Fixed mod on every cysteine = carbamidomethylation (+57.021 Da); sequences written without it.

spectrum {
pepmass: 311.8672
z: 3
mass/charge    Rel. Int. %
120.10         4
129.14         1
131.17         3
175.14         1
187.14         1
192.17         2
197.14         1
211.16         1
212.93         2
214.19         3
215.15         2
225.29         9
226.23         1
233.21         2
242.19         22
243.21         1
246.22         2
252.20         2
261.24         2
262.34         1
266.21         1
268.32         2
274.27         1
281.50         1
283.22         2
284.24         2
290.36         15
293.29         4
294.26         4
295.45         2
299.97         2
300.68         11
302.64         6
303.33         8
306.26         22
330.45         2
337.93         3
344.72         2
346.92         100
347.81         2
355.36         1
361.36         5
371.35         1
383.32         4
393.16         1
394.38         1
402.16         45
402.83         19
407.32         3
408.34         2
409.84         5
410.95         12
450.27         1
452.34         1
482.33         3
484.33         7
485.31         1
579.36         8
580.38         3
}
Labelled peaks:
303.33  y2 +KR
579.36  y4 +EF
290.36  y4++
346.92  y5++ +I
242.19  b2 +KL
484.33  b4 +IE
225.29  b2-NH3
214.19  a2
306.26  prec-H2O+++
120.10  F immonium
485.31  b4 M+1
580.38  y4 M+1
Leading candidate: KLIEFKR
Confidence: 85%
Other candidates: QILKIYR 10%
Different peptides fit this precursor.
Chemical formula: C44H76N12O10
Mass error: -1.0 ppm
Bonds covered: 4 of 6
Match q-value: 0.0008
Order not shown by the fragments: K1-L2, K6-R7

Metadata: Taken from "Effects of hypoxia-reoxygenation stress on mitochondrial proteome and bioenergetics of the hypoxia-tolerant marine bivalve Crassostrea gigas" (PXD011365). Taxon: Magallana gigas. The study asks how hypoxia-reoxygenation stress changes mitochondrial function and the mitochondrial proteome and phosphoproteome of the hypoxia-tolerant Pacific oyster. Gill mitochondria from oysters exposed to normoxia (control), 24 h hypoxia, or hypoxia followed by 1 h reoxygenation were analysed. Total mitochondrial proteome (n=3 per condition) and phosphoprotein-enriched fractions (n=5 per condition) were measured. Digestion was done with trypsin. Expect fragment mass errors of up to 0.5 m/z.